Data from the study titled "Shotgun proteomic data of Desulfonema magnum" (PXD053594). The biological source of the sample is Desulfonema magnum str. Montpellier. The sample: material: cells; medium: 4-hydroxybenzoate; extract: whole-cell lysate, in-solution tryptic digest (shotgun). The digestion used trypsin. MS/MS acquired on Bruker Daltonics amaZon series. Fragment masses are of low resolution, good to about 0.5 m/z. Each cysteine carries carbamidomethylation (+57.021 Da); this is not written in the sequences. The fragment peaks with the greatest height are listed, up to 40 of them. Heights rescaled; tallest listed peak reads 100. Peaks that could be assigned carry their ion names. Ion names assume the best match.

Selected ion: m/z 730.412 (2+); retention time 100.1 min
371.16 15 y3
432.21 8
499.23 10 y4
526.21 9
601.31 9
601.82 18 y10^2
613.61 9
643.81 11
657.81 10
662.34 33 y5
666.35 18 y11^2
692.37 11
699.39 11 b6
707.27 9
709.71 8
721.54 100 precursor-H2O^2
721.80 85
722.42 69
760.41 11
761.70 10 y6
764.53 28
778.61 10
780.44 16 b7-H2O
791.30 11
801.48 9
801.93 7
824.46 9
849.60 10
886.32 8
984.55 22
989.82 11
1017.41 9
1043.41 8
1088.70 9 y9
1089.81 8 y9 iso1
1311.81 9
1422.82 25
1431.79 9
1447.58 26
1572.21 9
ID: EELVDIVYKPVR
Est. probability: 99%
PTMs: none; Formula: C67H110N16O20; Share of listed intensity explained: 35%; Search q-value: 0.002; Protein's organism: Desulfonema magnum; Measured neutral mass: 1458.809 Da; Order not fixed by the main ion series: V4-I6, P10-R12